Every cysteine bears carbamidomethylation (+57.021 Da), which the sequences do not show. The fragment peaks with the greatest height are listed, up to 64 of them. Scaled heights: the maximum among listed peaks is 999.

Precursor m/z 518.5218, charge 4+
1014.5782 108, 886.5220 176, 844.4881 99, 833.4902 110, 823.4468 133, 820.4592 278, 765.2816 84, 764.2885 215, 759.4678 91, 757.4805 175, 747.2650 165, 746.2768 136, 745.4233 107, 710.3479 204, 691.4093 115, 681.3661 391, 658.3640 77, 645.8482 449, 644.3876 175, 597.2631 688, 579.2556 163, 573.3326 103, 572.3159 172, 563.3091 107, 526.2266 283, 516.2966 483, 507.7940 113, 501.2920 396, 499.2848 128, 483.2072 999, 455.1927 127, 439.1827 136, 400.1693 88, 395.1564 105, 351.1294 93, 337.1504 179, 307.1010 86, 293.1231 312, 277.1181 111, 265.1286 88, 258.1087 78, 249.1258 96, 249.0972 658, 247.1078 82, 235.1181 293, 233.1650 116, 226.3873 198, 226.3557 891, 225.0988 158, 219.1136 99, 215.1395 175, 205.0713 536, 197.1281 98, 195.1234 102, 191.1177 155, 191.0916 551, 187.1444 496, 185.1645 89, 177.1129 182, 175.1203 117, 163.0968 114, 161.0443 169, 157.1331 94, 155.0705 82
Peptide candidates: {"SHTEAALAFEQELKPLMR": "99%"}
Modifications: none
Molecular formula: C91H147N25O28S
Cleavages seen: 13 of 17
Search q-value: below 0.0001
Source protein: SH2 domain-containing protein 3A (SH2D3A, Q9BRG2)
Taxon: Homo sapiens
Neutral mass: 2070.058 Da
Order taken from the database: S1-H2, T3-E4, P15-M17
Annotation: y1 175.1203; y4 516.2966; y5 644.3876; y6 757.4805; y7 886.5220; y8 1014.5782; y8++ 507.7940; y9++ 572.3159; y10++ 645.8482; y11++ 681.3661; b2 225.0988; b4 455.1927; b5 526.2266; b6 597.2631; b7 710.3479; y8-NH3++ 499.2848; y9-H2O++ 563.3091; b6-H2O 579.2556

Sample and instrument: Organism of origin: Homo sapiens. The study tests whether a molecular glue-based PROTAC (CV2a), linking a 14-3-3/ERα stabilizer to a VHL ligand, stabilizes the 14-3-3/ERα complex in cells. MCF7 cells were treated with vehicle (DMSO) or 10 µM CV2a for 6 or 24 h, and endogenous 14-3-3 was immunoprecipitated and its interactors were profiled by label-free LC-MS/MS. The sample: strain: MCF7; material: cells; extract: pan-14-3-3 immunoprecipitation. Digestion of the proteins employed trypsin. Instrument: Orbitrap Exploris 480, HCD.